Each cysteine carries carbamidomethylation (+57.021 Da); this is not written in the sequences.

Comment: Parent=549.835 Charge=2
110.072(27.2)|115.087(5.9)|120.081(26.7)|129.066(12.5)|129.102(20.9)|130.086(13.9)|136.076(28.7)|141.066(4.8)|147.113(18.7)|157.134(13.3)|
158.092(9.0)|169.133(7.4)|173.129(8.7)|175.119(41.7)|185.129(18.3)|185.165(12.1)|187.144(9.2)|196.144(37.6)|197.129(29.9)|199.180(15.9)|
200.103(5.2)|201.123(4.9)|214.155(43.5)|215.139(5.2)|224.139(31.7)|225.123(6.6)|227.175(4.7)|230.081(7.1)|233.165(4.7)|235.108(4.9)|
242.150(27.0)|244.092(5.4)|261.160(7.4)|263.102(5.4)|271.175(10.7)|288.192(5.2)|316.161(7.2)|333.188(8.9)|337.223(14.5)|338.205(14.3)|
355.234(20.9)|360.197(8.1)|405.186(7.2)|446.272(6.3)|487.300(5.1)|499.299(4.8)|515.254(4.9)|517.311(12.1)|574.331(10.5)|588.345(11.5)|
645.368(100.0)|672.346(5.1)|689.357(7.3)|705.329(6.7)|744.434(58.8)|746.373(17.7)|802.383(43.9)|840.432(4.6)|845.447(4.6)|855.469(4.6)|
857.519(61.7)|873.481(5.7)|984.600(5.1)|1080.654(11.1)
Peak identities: 175.12 -> y1 +R, 333.19 -> y3 +GT, 446.27 -> y4 +I, 517.31 -> y5 +A, 588.35 -> y6 +A, 645.37 -> y7 +G, 744.43 -> y8 +V, 857.52 -> y9 +L, 242.15 -> b2 +QL, 355.23 -> b3 +L, 158.09 -> y1-NH3, 316.16 -> y3-NH3, 499.30 -> y5-H2O, 224.14 -> b2-H2O, 225.12 -> b2-NH3, 337.22 -> b3-H2O, 338.21 -> b3-NH3, 214.16 -> a2, 129.07 -> int(GA), 157.13 -> int(AI-CO), 185.13 -> int(AI), 199.18 -> int(LL-CO), 200.10 -> int(GAA), 227.18 -> int(LL)
Likeliest peptide: QLLVGAAIGTR
Confidence: 99%
Mods: none
Calculated monoisotopic mass: 1097.6557 Da
Matched intensity: 54%
Backbone bonds with an ion: 8 of 10
Neutral mass: 1097.655 Da
Order not fixed by the main ion series: Q1-L2, G9-T10

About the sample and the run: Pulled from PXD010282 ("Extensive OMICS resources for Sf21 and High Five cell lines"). The study's record names Spodoptera frugiperda and Trichoplusia ni. Sample details: strain: Sf21; material: cells; extract: tryptic peptides, high pH reversed-phase prefractionated; method: MaxQuant Andromeda peak list, HCD FTMS. The protein sample was treated with trypsin for digestion. Fragment peaks have been charge-reduced to 1+ wherever their charge could be determined.